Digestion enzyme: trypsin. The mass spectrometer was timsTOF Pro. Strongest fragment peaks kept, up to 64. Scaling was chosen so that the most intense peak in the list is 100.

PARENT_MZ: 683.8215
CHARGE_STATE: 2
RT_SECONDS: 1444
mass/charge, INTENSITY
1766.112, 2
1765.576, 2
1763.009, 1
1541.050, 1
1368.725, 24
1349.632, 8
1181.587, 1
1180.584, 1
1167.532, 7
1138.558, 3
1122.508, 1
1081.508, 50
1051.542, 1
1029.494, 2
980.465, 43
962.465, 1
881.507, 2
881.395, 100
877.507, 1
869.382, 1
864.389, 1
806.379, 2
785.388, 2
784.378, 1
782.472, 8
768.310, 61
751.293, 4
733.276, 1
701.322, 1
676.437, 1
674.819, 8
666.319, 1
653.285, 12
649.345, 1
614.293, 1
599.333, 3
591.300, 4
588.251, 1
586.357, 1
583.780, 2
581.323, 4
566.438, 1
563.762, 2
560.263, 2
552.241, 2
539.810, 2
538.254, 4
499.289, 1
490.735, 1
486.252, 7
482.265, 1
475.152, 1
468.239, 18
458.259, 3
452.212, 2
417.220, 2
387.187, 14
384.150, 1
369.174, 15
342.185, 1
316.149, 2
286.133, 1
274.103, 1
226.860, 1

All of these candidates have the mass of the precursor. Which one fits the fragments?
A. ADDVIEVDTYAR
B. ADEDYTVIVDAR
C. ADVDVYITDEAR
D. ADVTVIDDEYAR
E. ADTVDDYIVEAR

Option D: ADVTVIDDEYAR.

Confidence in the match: high
Ion assignments:
m/z 538.254: y(4)
m/z 653.285: y(5)
m/z 768.310: y(6)
m/z 881.395: y(7)
m/z 980.465: y(8)
m/z 490.735: y(8) 2+
m/z 1081.508: y(9)
m/z 1180.584: y(10)
m/z 387.187: b(4)
m/z 486.252: b(5)
m/z 599.333: b(6)
m/z 751.293: y(6)-NH3
m/z 369.174: b(4)-H2O
m/z 468.239: b(5)-H2O
m/z 581.323: b(6)-H2O
m/z 458.259: a(5)
m/z 674.819: prec-H2O 2+
m/z 316.149: int. DVT
m/z 1181.587: y(10) 13C